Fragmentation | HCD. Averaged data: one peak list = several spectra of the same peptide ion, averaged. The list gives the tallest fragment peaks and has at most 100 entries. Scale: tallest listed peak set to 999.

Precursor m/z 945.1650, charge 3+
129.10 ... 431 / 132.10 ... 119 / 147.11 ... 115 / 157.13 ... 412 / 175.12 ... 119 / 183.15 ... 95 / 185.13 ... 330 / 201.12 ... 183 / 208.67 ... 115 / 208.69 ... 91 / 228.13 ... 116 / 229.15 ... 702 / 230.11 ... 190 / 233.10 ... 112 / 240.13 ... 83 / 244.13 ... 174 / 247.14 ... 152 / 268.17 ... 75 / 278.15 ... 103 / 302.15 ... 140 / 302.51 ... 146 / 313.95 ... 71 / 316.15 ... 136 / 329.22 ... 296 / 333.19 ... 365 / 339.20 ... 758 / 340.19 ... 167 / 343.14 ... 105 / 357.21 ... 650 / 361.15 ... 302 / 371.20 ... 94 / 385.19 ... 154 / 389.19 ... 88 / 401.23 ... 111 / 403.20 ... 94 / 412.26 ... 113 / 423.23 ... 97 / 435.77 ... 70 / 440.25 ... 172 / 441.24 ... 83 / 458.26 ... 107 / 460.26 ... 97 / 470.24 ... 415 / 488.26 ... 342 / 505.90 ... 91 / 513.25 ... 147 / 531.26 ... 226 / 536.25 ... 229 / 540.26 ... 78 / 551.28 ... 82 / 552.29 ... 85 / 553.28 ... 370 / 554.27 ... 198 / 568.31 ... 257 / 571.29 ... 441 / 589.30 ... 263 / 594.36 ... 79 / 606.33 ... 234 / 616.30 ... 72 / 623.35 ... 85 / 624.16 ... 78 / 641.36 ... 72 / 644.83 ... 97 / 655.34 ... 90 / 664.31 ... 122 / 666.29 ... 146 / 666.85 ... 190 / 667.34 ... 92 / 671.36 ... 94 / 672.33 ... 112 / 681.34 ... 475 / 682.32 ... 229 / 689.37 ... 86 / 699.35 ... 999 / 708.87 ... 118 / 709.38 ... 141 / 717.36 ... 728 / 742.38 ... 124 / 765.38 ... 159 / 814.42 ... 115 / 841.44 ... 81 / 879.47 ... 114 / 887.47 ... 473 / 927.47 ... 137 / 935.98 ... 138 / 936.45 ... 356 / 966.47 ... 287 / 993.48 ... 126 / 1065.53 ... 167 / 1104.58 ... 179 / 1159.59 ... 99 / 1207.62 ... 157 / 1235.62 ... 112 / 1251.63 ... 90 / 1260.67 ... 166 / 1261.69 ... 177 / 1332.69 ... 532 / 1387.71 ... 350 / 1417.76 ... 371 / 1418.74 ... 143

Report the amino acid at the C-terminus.
Lysine, written K.

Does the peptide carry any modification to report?
Modifications to report: none.

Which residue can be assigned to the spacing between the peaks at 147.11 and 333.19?
It works out to 186.08, which fits tryptophan (W) (residue mass 186.08).

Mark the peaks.
y1-H2O (129.10) | y1 (147.11) | a2 (157.13) | b2 (185.13) | y2 (333.19) | b11-H2O^2+ (571.29) | b12^2+ (644.83) | y5 (666.29) | b13^2+ (708.87) | y12^2+ (709.38) | y6 (765.38) | y8 (993.48) | y19^2+ (1104.58) | b11 (1159.59) | y10 (1207.62) | y22-H2O^2+ (1251.63) | y22^2+ (1260.67) | y12 (1417.76) | y12 iso1 (1418.74)

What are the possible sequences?
ALEPSKPLAHDEKPITIEVVSMDWK
Estimated probability: 99%
Could also be: none in contention

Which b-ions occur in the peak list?
b2, b11, b12 and b13.

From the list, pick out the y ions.
y1, y2, y5, y6, y8, y10, y12, y19 and y22.

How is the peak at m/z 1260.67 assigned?
The peak at m/z 1260.67 is assigned to y22^2+, which represents the last 22 residues (PSKPLAHDEKPITIEVVSMDWK), charge 2+.

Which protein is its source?
Cytochrome bo(3) ubiquinol oxidase subunit 2 (cyoA, P0ABJ1), residues 113 to 137.